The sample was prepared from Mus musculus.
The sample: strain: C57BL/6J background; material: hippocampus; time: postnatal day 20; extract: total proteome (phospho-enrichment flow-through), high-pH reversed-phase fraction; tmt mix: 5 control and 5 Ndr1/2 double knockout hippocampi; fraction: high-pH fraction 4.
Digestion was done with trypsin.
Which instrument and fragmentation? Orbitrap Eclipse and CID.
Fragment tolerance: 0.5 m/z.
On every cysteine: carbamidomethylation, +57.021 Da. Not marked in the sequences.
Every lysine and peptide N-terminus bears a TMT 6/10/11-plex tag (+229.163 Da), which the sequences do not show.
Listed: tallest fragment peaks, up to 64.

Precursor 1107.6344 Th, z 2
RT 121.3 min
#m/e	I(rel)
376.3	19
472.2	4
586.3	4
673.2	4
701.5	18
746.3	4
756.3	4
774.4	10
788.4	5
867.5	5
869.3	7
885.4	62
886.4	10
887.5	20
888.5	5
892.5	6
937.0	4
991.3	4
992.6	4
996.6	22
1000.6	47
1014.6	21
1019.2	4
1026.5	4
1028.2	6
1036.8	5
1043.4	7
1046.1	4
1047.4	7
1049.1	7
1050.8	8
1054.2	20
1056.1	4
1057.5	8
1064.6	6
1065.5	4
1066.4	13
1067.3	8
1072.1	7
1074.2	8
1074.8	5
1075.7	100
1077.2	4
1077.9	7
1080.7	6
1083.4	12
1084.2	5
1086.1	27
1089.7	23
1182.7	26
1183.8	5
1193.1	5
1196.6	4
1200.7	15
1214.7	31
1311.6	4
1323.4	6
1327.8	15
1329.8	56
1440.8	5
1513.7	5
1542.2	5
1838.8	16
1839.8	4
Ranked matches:
#1 LENSTLLTVEPSPLDK | 99%
Mods: only the fixed ones | Molecular formula: C93[13C]8H170N20[15N]2O32 | Calculated monoisotopic mass: 2213.2561 Da | Precursor mass error: -0.8 ppm | Protein match: Tumor necrosis factor receptor superfamily member 21 (Tnfrsf21, Q9EPU5) | Position in protein: 530-545 | Neutral mass: 2213.254 Da | Order not shown by the fragments: L1-E2, N3-S4, T8-V9, P13-D15
Identified fragments: 376.3 y1, 472.2 b2, 673.2 b4, 701.5 y4, 756.3 b5-H2O, 774.4 b5, 788.4 y5, 867.5 y6-H2O, 885.4 y6, 886.4 y6 M+1, 887.5 b6, 888.5 b6 M+1, 996.6 y7-H2O, 1000.6 b7, 1014.6 y7, 1182.7 b9-H2O, 1196.6 y9-H2O, 1200.7 b9, 1214.7 y9, 1327.8 y10, 1329.8 b10, 1440.8 y11, 1513.7 b12